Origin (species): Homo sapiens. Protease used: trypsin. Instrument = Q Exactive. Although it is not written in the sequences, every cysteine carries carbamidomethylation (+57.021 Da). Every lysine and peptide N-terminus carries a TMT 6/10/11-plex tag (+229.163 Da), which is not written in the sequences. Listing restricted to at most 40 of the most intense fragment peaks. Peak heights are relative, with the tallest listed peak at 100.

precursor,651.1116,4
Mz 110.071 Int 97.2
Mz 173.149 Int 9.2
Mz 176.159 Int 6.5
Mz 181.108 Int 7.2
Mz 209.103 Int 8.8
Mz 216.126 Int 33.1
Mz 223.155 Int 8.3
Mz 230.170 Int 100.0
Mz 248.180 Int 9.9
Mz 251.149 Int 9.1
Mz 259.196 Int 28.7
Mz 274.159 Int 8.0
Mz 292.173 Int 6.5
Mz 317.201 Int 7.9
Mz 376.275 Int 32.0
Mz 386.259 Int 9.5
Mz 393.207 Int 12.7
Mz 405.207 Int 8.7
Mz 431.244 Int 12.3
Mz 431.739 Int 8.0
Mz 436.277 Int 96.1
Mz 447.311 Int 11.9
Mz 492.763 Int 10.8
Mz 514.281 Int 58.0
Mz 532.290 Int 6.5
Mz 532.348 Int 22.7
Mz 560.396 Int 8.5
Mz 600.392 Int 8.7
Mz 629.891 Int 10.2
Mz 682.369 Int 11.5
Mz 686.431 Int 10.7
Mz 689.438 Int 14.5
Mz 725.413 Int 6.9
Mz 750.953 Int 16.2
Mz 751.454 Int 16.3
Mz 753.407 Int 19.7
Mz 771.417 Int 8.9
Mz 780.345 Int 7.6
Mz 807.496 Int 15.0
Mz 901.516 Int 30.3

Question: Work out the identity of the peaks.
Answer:
110.071: imm H
181.108: internal AH-CO
209.103: internal AH
223.155: internal HL-CO
230.170: tag ion
251.149: internal HL
317.201: b1
376.275: y1
431.244: b2
447.311: y2
514.281: b3-H3PO4
560.396: y3
600.392: internal EIK
629.891: y7^2+
682.369: b5-H3PO4
686.431: y8^2+
689.438: y4
750.953: y9^2+
751.454: y9^2+ M+1
753.407: b6-H3PO4
780.345: b5
807.496: y10^2+
901.516: y6

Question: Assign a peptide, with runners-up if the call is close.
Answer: SNT[+79.9663]PAAHLEIKPDELAK
Estimated probability: 99%
Alternative assignments: none